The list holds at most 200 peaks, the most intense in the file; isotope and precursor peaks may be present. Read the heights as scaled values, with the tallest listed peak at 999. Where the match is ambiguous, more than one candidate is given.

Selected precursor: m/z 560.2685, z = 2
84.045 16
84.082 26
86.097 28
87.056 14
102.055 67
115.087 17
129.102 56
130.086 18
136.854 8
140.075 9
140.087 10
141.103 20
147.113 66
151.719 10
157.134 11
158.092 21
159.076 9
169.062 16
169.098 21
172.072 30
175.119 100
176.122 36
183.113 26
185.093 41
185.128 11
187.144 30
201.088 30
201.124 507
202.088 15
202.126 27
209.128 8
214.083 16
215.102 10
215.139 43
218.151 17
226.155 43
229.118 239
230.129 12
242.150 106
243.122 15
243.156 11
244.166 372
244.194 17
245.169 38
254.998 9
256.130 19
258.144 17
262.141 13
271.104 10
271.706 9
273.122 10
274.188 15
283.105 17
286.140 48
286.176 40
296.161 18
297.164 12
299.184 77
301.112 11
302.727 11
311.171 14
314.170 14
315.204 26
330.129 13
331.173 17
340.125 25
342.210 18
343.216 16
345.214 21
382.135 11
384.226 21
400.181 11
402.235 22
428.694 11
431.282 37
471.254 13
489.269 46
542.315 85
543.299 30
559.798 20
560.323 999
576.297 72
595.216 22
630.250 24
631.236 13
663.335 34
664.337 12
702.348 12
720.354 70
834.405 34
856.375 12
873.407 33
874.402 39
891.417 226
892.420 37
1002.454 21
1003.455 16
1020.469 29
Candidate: VEGNGSSSGTPK
Estimated probability: 99%
Alternatives: none
Molecular formula: C44H74N14O20
Cleavages seen: 11 of 11
Protein match: Peptidyl-prolyl cis-trans isomerase 7 (cyn-7, P52015)
Location: 149-160
Taxon: Caenorhabditis elegans
Residues whose order the peaks leave open: none
Matched peaks: 147.113 = y1 +K, 244.166 = y2 +P, 345.214 = y3 +T, 402.235 = y4 +G, 489.269 = y5 +S, 576.297 = y6 +S, 663.335 = y7 +S, 720.354 = y8 +G, 834.405 = y9 +N, 891.417 = y10 +G, 1020.469 = y11 +E, 229.118 = b2 +VE, 286.140 = b3 +G, 400.181 = b4 +N, 129.102 = y1-H2O, 130.086 = y1-NH3, 226.155 = y2-H2O, 384.226 = y4-H2O, 471.254 = y5-H2O, 702.348 = y8-H2O, 873.407 = y10-H2O, 874.402 = y10-NH3, 1002.454 = y11-H2O, 201.124 = a2, 258.144 = a3, 159.076 = int. GT, 172.072 = int. GN, 256.130 = int. GTP, 283.105 = int. EGN-H2O, 301.112 = int. EGN, 84.045 = imm. E-H2O, 84.082 = imm. K-NH3, 87.056 = imm. N, 102.055 = imm. E, 202.126 = a2 isotope, 245.169 = y2 isotope, 664.337 = y7 isotope, 892.420 = y10 isotope, 1003.455 = y11-H2O isotope

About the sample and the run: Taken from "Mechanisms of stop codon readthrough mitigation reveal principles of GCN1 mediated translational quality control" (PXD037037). The study's record names Caenorhabditis elegans and Homo sapiens. The protease here was trypsin. The mass spectrometer used was Q Exactive HF, with HCD as the fragmentation method.